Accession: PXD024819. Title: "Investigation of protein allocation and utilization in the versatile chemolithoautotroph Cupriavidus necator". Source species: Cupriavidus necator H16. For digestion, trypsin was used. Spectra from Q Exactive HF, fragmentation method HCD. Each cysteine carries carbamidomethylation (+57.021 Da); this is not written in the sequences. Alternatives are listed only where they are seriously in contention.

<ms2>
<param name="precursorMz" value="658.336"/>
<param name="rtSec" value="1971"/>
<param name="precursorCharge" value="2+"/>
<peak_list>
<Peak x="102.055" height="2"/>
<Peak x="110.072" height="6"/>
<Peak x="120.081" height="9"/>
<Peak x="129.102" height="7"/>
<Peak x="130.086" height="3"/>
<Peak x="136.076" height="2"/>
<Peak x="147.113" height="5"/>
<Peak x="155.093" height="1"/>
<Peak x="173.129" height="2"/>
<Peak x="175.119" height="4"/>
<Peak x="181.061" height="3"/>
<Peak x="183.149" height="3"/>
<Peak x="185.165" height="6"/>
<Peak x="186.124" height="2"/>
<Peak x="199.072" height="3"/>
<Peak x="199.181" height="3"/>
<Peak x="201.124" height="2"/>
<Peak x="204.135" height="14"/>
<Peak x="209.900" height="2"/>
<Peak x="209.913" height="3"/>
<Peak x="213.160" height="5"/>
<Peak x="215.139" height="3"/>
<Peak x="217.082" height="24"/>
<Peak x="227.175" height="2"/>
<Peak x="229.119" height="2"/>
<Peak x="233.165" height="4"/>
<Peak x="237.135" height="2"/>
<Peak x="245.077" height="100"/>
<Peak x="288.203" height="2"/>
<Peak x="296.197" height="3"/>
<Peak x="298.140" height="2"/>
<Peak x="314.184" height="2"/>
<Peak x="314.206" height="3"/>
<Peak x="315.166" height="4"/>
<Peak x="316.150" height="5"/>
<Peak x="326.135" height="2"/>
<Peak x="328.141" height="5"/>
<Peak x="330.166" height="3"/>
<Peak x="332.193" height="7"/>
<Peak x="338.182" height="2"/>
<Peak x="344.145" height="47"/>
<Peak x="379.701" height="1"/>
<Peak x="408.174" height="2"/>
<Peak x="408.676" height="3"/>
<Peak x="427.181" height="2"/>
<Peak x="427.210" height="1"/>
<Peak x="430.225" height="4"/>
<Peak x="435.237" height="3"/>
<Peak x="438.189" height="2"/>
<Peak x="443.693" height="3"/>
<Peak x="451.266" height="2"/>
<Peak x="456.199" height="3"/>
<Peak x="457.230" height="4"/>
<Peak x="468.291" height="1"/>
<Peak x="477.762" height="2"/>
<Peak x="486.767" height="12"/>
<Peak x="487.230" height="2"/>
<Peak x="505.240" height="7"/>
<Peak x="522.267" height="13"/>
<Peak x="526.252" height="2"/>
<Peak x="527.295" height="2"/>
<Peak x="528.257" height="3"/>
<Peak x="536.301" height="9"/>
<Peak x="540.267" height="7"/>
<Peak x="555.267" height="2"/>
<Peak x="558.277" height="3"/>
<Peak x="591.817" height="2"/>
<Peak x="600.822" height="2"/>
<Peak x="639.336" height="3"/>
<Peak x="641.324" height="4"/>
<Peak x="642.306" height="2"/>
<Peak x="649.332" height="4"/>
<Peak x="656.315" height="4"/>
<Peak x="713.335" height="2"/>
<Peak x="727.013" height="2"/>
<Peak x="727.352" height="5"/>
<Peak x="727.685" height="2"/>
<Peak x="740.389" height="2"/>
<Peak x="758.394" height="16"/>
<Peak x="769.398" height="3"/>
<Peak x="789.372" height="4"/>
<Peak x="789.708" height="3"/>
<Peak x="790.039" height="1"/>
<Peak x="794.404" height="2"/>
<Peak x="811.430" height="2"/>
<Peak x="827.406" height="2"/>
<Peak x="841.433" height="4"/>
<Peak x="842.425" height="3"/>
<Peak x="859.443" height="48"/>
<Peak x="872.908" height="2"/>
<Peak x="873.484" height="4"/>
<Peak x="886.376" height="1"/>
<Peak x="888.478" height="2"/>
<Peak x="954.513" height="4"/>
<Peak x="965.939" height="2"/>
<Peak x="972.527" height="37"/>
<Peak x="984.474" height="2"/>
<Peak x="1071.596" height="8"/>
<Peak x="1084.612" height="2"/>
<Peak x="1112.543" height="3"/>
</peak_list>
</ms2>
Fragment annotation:
147.11	y1
204.14	y2
332.19	y3
522.27	y4
330.17	y5++
758.39	y6
379.70	y6++
859.44	y7
430.23	y7++
972.53	y8
486.77	y8++
1071.60	y9
536.30	y9++
600.82	y10++
245.08	b2
344.15	b3
457.23	b4
558.28	b5
794.40	b7
984.47	b8
1112.54	b9
129.10	y1-H2O
130.09	y1-NH3
186.12	y2-H2O
314.18	y3-H2O
315.17	y3-NH3
505.24	y4-NH3
841.43	y7-H2O
954.51	y8-H2O
477.76	y8-H2O++
527.30	y9-H2O++
591.82	y10-H2O++
326.14	b3-H2O
540.27	b5-H2O
639.34	b6-H2O
217.08	a2
316.15	a3
649.33	precursor-H2O++
173.13	TV-CO internal
185.17	VL-CO internal
201.12	TV internal
213.16	VL internal
215.14	LT internal
229.12	EV internal
237.14	VH internal
296.20	VLT-H2O internal
314.21	VLT internal
328.14	HW[Trp->Kynurenin] internal
338.18	TVH internal
427.21	VHW[Trp->Kynurenin] internal
451.27	LTVH internal
456.20	HW[Trp->Kynurenin]Q internal
528.26	TVHW[Trp->Kynurenin] internal
555.27	VHW[Trp->Kynurenin]Q internal
102.06	immonium E
110.07	immonium H
Candidate: DEVLTVHW[Trp->Kynurenin]QGK
Assignment confidence: strong
Molecular formula: C58H90N16O19; Bonds covered: 10 of 10; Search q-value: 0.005; Protein's organism: Cupriavidus necator